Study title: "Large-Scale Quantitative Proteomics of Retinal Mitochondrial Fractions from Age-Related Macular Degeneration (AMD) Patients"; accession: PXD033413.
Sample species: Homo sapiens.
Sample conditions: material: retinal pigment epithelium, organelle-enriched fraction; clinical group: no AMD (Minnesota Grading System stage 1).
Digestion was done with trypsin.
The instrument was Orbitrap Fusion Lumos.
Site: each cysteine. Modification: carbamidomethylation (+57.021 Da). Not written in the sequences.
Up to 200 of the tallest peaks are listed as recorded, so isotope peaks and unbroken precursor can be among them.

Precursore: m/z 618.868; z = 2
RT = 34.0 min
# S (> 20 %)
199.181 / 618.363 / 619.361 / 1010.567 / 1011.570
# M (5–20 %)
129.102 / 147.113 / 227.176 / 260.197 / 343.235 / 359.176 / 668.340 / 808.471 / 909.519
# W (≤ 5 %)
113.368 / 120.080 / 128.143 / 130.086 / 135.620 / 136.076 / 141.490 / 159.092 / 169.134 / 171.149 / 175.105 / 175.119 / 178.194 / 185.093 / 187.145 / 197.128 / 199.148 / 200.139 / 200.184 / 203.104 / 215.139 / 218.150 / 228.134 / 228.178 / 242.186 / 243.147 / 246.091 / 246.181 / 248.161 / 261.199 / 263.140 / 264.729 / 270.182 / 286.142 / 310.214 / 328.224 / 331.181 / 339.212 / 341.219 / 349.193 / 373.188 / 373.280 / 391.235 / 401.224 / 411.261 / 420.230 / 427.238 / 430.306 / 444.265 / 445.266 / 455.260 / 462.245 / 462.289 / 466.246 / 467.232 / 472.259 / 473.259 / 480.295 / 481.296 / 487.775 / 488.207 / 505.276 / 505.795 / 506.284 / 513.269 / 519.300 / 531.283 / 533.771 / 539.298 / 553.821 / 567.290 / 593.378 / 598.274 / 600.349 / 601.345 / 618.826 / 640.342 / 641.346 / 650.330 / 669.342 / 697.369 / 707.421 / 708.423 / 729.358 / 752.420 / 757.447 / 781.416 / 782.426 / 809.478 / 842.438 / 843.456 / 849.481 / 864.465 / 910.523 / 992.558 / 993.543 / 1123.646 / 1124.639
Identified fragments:
147.113 y1
246.181 y2
343.235 y3
480.295 y4
593.378 y5
707.421 y6
808.471 y7
909.519 y8
455.260 y8(2+)
1010.567 y9
1123.646 y10
227.176 b2
328.224 b3
757.447 b7
129.102 y1-H2O
130.086 y1-NH3
992.558 y9-H2O
993.543 y9-NH3
553.821 y10-NH3(2+)
310.214 b3-H2O
411.261 b4-H2O
487.775 b9-NH3(2+)
199.181 a2
169.134 internal PV-CO
185.093 internal TT-H2O
187.145 internal IT-CO
197.128 internal PV
200.139 internal NL-CO
203.104 internal TT
215.139 internal IT
228.134 internal NL
462.245 internal NLHP
200.184 a2 iso1
228.178 b2 iso1
481.296 y4 iso1
708.423 y6 iso1
809.478 y7 iso1
910.523 y8 iso1
1011.570 y9 iso1
Call: IITTTNLHPVK
Posterior probability: 0.99
Modifications: none
Molecular formula: C56H97N15O16
Theoretical neutral mass: 1235.7238 Da
Intensity explained: 43%
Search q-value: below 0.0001
Protein: Ankyrin repeat and MYND domain-containing protein 2 (ANKMY2, Q8IV38)
Protein's organism: Homo sapiens